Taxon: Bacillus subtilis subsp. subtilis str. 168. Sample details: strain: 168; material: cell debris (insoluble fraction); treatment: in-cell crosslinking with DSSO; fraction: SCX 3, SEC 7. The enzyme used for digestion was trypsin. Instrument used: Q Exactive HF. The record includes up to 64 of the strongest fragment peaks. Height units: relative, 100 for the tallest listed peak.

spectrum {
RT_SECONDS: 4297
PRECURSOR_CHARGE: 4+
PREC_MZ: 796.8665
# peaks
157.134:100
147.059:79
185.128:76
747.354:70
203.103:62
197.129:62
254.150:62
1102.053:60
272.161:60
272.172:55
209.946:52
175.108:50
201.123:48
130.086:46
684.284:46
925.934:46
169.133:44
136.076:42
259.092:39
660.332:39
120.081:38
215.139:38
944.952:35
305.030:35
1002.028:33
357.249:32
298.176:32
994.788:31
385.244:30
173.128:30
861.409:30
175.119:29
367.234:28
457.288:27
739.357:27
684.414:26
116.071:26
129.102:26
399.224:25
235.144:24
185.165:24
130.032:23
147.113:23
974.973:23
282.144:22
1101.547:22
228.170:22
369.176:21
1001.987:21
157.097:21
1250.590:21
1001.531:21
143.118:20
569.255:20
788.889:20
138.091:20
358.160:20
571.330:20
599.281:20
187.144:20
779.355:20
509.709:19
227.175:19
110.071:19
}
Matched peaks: 175.119 (y1 +R), 272.172 (y2 +P), 457.288 (y4 +GK), 571.330 (y5 +N), 684.414 (y6 +I), 660.332 (y12++), 747.354 (y13++ +C[+71.0371]), 861.409 (y15++ +EV), 925.934 (y16++ +E), 203.103 (b2 +TT), 399.224 (b4 +PV), 282.144 (b3-H2O), 175.108 (a2), 272.161 (a3), 298.176 (internal-TPV), 358.160 (internal-EEV), 599.281 (internal-PVTWD)
Candidates:
1. TTPVTWDMNC[+71.0371]LEEVC[+71.0371]GAC[+71.0371]SM[+15.9949]VINGKPR as its M+1 isotope, probability 90%
Protein's organism: Bacillus subtilis